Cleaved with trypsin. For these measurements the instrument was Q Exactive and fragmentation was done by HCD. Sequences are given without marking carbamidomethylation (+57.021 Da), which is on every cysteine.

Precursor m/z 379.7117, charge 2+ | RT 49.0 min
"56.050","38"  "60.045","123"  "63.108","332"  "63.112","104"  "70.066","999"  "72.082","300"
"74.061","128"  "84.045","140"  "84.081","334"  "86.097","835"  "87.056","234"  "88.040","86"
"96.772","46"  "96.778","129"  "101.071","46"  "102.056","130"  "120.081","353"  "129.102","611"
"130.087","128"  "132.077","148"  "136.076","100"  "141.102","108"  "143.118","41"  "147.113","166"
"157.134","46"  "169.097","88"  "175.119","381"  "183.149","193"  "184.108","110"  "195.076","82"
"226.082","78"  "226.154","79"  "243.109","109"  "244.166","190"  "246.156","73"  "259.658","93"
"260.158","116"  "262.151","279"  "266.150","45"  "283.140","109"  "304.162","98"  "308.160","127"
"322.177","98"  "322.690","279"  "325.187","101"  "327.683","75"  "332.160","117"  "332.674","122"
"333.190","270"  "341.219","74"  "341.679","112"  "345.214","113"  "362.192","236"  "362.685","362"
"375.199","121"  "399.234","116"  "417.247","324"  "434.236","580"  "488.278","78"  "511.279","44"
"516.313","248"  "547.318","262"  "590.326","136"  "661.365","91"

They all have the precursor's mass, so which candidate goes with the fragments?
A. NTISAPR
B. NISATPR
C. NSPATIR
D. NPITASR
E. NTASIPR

The answer is NPITASR, option D. Matched b and y ions stand at 2 for A, 3 for B, 2 for C, 7 for D and 2 for E.

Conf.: 95%
Annotation:
175.119  y1
262.151  y2
333.190  y3
434.236  y4
547.318  y5
322.690  y6 2+
325.187  b3
195.076  b2-NH3
308.160  b3-NH3
87.056  a1
184.108  a2
60.045  Imm-S
70.066  Imm-P
74.061  Imm-T
86.097  Imm-L/I